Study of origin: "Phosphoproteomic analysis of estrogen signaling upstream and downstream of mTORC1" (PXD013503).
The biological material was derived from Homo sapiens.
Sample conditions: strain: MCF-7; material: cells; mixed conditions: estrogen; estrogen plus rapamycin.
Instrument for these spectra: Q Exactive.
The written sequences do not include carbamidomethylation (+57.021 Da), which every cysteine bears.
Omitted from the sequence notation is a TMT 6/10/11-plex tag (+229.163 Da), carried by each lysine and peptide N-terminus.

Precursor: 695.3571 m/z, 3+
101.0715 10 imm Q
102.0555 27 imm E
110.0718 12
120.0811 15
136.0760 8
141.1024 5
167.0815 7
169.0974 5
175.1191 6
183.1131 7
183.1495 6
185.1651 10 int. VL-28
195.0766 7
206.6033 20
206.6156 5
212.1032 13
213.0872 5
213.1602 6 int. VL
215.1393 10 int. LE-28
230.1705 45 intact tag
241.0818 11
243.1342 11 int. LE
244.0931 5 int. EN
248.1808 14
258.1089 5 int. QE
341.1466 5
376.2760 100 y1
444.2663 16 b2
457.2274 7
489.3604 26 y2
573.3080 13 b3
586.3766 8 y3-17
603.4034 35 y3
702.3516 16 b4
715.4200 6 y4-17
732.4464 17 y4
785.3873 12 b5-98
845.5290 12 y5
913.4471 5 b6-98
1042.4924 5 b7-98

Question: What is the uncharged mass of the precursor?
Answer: From (m/z − 1.00728) × 3 we get 2083.049 Da.

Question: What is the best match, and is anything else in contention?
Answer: VDEET(ph)QEVLENLK, 99%

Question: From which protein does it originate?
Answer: 45 kDa calcium-binding protein (SDF4, Q9BRK5), residues 189 to 201.

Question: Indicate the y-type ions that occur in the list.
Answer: y1, y2, y3, y4 and y5.